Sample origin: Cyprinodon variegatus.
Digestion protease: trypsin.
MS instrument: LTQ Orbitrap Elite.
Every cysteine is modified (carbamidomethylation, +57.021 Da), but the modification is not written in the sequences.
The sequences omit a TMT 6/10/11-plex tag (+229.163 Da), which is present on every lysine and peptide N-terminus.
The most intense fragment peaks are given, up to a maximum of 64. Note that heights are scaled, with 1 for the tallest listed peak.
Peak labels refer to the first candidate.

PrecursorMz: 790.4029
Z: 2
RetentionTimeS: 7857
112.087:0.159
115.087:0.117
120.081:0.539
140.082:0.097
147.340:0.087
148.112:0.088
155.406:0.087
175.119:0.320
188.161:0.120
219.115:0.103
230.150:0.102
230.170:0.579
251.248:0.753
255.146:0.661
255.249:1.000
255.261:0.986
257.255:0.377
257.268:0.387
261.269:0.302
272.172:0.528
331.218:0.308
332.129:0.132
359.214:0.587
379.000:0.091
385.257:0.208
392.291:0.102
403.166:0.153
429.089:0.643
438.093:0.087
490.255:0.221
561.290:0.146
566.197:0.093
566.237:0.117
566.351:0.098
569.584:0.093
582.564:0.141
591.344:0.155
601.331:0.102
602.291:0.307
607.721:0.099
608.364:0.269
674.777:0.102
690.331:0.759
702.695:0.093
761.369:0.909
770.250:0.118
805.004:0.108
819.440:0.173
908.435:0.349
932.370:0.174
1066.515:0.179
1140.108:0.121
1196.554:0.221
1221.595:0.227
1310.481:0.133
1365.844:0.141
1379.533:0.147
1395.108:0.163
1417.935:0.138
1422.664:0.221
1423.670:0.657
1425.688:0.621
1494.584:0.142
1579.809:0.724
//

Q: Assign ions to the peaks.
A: 175.119 [y1]; 272.172 [y2]; 385.257 [y3]; 601.331 [y5]; 819.440 [y7]; 1221.595 [y11]; 359.214 [b1]; 490.255 [b2]; 561.290 [b3]; 690.331 [b4]; 761.369 [b5]; 908.435 [b6]; 1066.515 [b8]; 255.146 [y2-NH3]; 602.291 [y11-H2O++]; 331.218 [a1]; 1579.809 [prec]; 332.129 [int MAE]; 403.166 [int MAEA]; 112.087 [immonium R-NH3]; 120.081 [immonium F]; 230.170 [cleaved tag]

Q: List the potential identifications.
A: {"EMAEAFASEIPR": 0.99}